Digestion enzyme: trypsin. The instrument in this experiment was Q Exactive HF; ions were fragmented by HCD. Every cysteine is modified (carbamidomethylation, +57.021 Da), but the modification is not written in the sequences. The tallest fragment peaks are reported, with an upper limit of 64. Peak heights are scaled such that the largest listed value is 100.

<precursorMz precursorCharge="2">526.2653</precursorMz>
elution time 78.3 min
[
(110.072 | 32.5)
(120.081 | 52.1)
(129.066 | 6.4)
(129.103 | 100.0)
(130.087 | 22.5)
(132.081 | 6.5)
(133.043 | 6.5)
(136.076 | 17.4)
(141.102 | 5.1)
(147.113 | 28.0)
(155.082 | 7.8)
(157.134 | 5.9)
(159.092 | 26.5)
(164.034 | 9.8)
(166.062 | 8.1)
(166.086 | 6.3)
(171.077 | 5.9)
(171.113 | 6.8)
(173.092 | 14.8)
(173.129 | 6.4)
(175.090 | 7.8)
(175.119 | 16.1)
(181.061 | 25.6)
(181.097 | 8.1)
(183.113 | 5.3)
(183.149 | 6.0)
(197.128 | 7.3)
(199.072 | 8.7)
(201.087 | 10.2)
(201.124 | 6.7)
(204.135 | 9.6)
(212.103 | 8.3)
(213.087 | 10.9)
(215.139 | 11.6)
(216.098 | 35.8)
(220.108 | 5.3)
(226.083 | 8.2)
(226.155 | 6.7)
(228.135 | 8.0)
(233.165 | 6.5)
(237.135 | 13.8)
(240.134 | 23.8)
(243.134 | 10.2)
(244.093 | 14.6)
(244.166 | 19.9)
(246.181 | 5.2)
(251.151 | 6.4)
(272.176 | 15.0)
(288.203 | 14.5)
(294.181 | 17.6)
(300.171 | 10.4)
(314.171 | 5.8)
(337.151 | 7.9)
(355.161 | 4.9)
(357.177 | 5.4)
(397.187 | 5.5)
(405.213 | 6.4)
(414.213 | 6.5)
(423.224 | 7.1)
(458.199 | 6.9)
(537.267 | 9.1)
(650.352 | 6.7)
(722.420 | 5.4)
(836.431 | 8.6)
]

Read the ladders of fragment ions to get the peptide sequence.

The precursor at m/z 526.2653 with charge 2+ has a neutral mass of 1050.516 Da.

With water plus a proton (19.018) as the starting point, the y ladder from the C-terminus reads:
y1 166.086: +147.068 = F
y2 294.181: +128.095 = K
y3 423.224: +129.043 = E
y4 537.267: +114.043 = N
y5 650.352: +113.085 = L/I
y6 836.431: +186.079 = W
Last y ion to whole peptide (MH+): 215.09 = possibly N + T, or Q + S (order not shown)

That gives [215.09 Da]WLNEKF; these steps do not settle the rest. L = Leu or Ile.

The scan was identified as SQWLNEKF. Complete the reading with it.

215.09: SQ, 215.091 by calculation
The peptide's calculated mass is 1050.513 Da.

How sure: 99%
Matched peaks: immonium F = 120.081; immonium W = 159.092; y1 = 166.086; b2-NH3 = 199.072; b2 = 216.098; y2 = 294.181; internal LNE = 357.177; y3-H2O = 405.213; internal WLN = 414.213; y3 = 423.224; y4 = 537.267; y5 = 650.352; y6 = 836.431